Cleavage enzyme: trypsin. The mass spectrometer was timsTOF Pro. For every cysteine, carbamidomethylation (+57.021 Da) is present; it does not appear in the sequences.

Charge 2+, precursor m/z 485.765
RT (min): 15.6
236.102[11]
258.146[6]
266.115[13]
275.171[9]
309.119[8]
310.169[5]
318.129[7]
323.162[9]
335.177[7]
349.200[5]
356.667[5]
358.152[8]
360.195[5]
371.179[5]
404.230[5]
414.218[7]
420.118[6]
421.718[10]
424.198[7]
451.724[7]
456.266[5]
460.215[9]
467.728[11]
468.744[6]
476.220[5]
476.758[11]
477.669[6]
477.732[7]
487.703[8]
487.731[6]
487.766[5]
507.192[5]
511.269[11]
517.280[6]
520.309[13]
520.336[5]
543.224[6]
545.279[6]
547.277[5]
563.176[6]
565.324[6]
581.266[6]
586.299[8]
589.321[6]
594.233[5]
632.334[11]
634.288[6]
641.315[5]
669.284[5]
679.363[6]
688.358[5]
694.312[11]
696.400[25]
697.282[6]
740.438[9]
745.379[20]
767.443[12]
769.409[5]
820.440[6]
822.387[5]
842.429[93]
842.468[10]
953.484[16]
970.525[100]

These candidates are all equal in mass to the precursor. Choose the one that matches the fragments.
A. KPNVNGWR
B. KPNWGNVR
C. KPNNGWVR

Selected: C, KPNNGWVR. Matching b and y ions: 3 for A, 3 for B and 5 for C.

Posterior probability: 0.95
Fragment matches:
- y(4), 517.280
- y(6), 745.379
- y(7), 842.429
- y(7) 2+, 421.718
- b(5), 511.269
- parent-H2O 2+, 476.758
- parent, 970.525
- NGW internal, 358.152